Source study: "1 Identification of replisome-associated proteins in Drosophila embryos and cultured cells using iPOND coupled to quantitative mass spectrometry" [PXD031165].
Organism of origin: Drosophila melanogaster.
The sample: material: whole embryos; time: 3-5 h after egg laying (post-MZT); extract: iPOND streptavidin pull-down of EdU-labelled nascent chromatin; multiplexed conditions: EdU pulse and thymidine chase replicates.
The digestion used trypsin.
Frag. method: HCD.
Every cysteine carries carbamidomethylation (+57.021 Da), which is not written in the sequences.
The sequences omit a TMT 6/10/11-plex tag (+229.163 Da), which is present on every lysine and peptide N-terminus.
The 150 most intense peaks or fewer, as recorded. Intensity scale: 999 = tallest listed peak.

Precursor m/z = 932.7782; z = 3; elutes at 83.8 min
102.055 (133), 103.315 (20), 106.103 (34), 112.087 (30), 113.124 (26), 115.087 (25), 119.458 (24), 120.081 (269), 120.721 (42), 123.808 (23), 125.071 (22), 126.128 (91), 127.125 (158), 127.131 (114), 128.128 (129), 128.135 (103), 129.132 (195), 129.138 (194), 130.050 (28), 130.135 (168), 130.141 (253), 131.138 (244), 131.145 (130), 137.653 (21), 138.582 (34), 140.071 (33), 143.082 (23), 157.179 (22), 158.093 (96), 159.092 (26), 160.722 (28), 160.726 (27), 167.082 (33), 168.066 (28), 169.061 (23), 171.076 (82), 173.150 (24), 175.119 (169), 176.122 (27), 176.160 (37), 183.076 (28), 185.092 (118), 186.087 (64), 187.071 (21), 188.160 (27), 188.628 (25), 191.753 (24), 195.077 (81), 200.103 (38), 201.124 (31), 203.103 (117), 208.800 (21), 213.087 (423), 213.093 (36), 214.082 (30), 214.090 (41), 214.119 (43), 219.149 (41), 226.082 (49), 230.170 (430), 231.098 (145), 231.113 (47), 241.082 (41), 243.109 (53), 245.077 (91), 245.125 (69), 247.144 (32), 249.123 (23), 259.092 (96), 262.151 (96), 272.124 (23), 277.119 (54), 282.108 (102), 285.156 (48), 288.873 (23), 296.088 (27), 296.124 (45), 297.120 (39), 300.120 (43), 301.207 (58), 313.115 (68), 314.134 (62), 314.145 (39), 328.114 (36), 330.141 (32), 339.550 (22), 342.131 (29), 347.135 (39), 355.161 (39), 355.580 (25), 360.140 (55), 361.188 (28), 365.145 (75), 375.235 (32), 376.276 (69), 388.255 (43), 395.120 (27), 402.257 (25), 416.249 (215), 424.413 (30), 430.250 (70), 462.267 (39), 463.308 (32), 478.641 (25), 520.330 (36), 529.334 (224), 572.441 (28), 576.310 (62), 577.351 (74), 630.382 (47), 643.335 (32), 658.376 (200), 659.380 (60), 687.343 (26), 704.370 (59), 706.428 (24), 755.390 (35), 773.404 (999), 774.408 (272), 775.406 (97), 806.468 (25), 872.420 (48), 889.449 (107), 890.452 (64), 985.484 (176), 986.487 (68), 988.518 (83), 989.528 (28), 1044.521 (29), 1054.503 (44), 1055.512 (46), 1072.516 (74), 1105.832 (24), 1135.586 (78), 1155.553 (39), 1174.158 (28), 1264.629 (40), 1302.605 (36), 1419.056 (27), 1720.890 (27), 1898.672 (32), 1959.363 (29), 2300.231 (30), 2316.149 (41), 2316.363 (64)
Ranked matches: {"WLEDPDSTETEEFVNAQNSISR": "confident"}
Monoisotopic mass: 2795.3089 Da
Error: +1.4 ppm
Precursor neutral mass: 2795.313 Da
Order not shown by the fragments: P5-D6, T8-E9, T10-E11, N15-A16
Marked peaks:
175.119	y1
262.151	y2
375.235	y3
462.267	y4
576.310	y5
704.370	y6
889.449	y8
988.518	y9
1135.586	y10
1264.629	y11
416.249	b1
529.334	b2
658.376	b3
773.404	b4
985.484	b6
1072.516	b7
1302.605	b9
158.093	y1-NH3
245.125	y2-NH3
687.343	y6-NH3
872.420	y8-NH3
755.390	b4-H2O
1054.503	b7-H2O
1155.553	b8-H2O
388.255	a1
630.382	a3
1044.521	a7
185.092	internal DP-CO
186.087	internal NA
200.103	internal AQ
201.124	internal SI
203.103	internal TE-CO
213.087	internal DP
214.119	internal VN
219.149	internal FV-CO
231.098	internal TE
241.082	internal EE-H2O
243.109	internal QN
245.077	internal ED
247.144	internal FV
249.123	internal EF-CO
259.092	internal EE
277.119	internal EF
282.108	internal PDS-H2O
285.156	internal VNA
300.120	internal PDS
314.145	internal NAQ
328.114	internal DPD
330.141	internal QNS
342.131	internal EDP
360.140	internal ETE
361.188	internal FVN
102.055	imm E
112.087	imm R-NH3
120.081	imm F
159.092	imm W
230.170	whole tag
126.128	reporter
127.125	reporter
127.131	reporter
128.128	reporter
128.135	reporter
129.132	reporter
129.138	reporter
130.135	reporter
130.141	reporter
131.138	reporter
131.145	reporter
176.122	y1 M+1
214.090	internal DP M+1
659.380	b3 M+1
774.408	b4 M+1
775.406	b4 M+2
890.452	y8 M+1
986.487	b6 M+1
989.528	y9 M+1
1055.512	b7-H2O M+1